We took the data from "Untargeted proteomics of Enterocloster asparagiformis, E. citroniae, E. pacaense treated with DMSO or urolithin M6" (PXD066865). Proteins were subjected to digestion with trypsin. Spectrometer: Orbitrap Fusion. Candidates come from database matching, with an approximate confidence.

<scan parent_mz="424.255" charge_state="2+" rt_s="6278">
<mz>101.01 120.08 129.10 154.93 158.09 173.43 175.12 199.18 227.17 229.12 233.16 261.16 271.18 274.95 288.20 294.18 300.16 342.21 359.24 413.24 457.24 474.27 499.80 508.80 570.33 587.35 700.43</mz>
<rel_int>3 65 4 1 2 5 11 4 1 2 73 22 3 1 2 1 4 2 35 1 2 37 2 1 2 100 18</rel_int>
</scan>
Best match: FLIDALR (high, 99%)
Modified residues: none
Explained intensity: 96%
Backbone bonds with an ion: 6 of 6
Order not fixed by the main ion series: none
Annotated peaks: 175.12 y1+ | 288.20 y2+ | 359.24 y3+ | 474.27 y4+ | 587.35 y5+ | 294.18 y5++ | 700.43 y6+ | 261.16 b2+ | 158.09 y1-NH3+ | 271.18 y2-NH3+ | 342.21 y3-NH3+ | 457.24 y4-NH3+ | 570.33 y5-NH3+ | 233.16 a2+ | 199.18 internal LI-CO | 227.17 internal LI | 229.12 internal ID | 300.16 internal IDA | 413.24 internal LIDA | 120.08 imm(F)